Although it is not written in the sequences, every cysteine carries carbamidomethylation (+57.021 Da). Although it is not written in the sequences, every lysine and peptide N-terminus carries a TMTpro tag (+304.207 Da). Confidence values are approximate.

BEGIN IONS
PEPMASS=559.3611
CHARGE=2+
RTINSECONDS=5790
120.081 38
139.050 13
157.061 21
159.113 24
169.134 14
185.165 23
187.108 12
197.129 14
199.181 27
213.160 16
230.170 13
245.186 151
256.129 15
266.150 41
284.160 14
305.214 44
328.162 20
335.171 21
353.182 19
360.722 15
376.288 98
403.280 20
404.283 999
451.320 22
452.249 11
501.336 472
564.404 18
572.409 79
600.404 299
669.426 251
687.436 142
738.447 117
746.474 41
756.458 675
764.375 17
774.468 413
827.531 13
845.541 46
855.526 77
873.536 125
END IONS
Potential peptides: {"VPVSSVLI": 0.99}
Elemental formula: C46[13C]7H93N9[15N]2O14
Monoisotopic mass: 1116.7079 Da
Precursor mass error: -0.2 ppm
Explained intensity: 91%
Backbone bonds with an ion: 6 of 7
Fragment matches: 404.283: b1 | 756.458: b5-H2O | 501.336: b2 | 774.468: b5 | 600.404: b3 | 669.426: b4-H2O | 245.186: y2 | 687.436: b4 | 873.536: b6 | 376.288: a1 | 572.409: a3 | 855.526: b6-H2O | 845.541: a6 | 305.214: intact tag | 746.474: a5 | 266.150: PVS-H2O internal | 159.113: VS-CO internal | 185.165: VL-CO internal | 213.160: VL internal | 169.134: PV-CO internal | 284.160: PVS internal | 197.129: PV internal | 187.108: VS internal

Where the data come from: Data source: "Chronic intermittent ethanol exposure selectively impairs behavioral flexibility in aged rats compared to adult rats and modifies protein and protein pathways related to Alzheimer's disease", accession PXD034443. Sample from Rattus norvegicus. Conditions of this sample: material: hippocampus; time: young adult (8 weeks old at start); tmt mix: ethanol gavage and water gavage rats; fraction: 10. Peptides were generated by digestion with trypsin. Note that the instrument was Q Exactive HF.